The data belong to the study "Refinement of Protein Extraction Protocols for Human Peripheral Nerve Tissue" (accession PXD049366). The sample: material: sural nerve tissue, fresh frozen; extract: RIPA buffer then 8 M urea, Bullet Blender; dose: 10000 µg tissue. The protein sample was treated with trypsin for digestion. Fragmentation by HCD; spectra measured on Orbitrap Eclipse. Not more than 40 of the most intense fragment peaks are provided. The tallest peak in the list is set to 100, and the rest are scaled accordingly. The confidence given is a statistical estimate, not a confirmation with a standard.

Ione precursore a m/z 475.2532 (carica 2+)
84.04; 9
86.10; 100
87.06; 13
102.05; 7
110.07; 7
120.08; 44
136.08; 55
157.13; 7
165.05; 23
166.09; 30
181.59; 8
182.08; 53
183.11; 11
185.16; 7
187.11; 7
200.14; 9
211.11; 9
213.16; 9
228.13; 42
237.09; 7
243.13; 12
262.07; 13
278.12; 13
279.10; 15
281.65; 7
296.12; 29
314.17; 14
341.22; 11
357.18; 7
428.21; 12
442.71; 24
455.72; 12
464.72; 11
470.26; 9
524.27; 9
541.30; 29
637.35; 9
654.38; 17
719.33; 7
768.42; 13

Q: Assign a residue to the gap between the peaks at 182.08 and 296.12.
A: The gap comes to 114.04. The residue that fits is asparagine (N), residue mass 114.04.

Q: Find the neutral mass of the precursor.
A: That works out to 948.492 Da: (m/z − 1.00728) × 2.

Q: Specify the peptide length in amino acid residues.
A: Number of residues: 8.

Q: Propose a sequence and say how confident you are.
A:
- LNLEAINY (0.99)

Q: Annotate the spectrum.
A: 86.10 immonium L/I | 136.08 immonium Y | 182.08 y1 | 228.13 b2 | 541.30 b5 | 296.12 y2 | 654.38 b6 | 279.10 y2-17 | 314.17 internal-LEA | 87.06 immonium N | 768.42 b7 | 243.13 internal-LE | 428.21 internal-NLEA | 341.22 b3 | 211.11 b2-17 | 200.14 a2 | 524.27 b5-17 | 84.04 immonium E-18 | 470.26 b4 | 637.35 b6-17 | 102.05 immonium E | 357.18 internal-NLE

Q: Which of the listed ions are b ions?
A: b2, b3, b4, b5, b6 and b7.

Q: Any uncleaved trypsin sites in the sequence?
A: No missed cleavages.

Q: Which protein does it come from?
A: Galectin-1 (LGALS1, P09382), residues 113 to 120.

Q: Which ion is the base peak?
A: m/z: 86.10 | Ion: immonium L/I | Description: the immonium ion of leucine or isoleucine